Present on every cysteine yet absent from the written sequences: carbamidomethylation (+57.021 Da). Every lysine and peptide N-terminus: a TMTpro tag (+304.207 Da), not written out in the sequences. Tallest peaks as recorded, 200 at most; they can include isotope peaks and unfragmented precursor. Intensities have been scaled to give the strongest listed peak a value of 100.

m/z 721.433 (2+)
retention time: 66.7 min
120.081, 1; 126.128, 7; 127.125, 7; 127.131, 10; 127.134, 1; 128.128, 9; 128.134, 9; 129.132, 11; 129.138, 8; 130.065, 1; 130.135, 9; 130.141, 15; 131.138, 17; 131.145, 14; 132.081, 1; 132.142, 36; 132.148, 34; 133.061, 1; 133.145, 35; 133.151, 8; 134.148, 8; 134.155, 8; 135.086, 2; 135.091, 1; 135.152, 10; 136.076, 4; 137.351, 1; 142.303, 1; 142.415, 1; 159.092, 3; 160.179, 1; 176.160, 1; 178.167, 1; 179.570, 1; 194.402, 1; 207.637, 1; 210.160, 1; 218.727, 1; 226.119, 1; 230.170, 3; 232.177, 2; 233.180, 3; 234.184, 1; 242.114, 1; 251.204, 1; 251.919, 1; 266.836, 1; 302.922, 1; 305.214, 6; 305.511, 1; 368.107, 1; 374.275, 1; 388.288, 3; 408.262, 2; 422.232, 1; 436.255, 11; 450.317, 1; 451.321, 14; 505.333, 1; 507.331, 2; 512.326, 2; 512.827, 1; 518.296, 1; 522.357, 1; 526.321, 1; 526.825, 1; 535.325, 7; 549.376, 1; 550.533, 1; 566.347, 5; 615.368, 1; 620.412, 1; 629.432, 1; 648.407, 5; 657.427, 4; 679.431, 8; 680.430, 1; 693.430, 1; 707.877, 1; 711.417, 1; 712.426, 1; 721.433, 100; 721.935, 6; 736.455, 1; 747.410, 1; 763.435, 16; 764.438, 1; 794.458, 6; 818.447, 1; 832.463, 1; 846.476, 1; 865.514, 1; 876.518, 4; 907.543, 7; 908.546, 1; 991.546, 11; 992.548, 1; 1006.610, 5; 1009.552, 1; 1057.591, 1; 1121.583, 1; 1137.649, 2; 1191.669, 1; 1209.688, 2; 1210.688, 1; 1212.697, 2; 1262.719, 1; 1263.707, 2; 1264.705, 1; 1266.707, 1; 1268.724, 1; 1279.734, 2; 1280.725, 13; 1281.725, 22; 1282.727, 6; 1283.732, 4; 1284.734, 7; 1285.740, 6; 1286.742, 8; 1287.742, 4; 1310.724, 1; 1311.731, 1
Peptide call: MVLDIDK [firm, 99%]
Chemical formula: C52[13C]14H114N10[15N]4O18S
Intensity explained: 77%
Cleavages seen: 6 of 6
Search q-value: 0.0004
Termini: one end was not made by the enzyme
Order not shown by the fragments: none
Peak identities: 451.321 [y_1], 566.347 [y_2], 679.431 [y_3], 794.458 [y_4], 907.543 [y_5], 1006.610 [y_6], 436.255 [b_1], 535.325 [b_2], 648.407 [b_3], 763.435 [b_4], 876.518 [b_5], 991.546 [b_6], 408.262 [a_1], 507.331 [a_2], 620.412 [a_3], 712.426 [p-H2O^2+], 721.433 [p^2+], 305.214 [whole tag], 126.128 [reporter ion], 127.125 [reporter ion], 127.131 [reporter ion], 127.134 [reporter ion], 128.128 [reporter ion], 128.134 [reporter ion], 129.132 [reporter ion], 129.138 [reporter ion], 130.135 [reporter ion], 130.141 [reporter ion], 131.138 [reporter ion], 131.145 [reporter ion], 132.142 [reporter ion], 132.148 [reporter ion], 133.145 [reporter ion], 133.151 [reporter ion], 134.148 [reporter ion], 134.155 [reporter ion], 135.152 [reporter ion], 680.430 [y_3 iso1], 721.935 [p^2+ iso1], 764.438 [b_4 iso1], 908.546 [y_5 iso1], 992.548 [b_6 iso1]

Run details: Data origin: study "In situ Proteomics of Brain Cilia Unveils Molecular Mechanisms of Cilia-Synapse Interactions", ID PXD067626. Source organism: Mus musculus. Recorded for this sample: extract: streptavidin-enriched biotinylated proteins; fraction: fraction 6. Proteolysis: trypsin. The fragmentation method was HCD.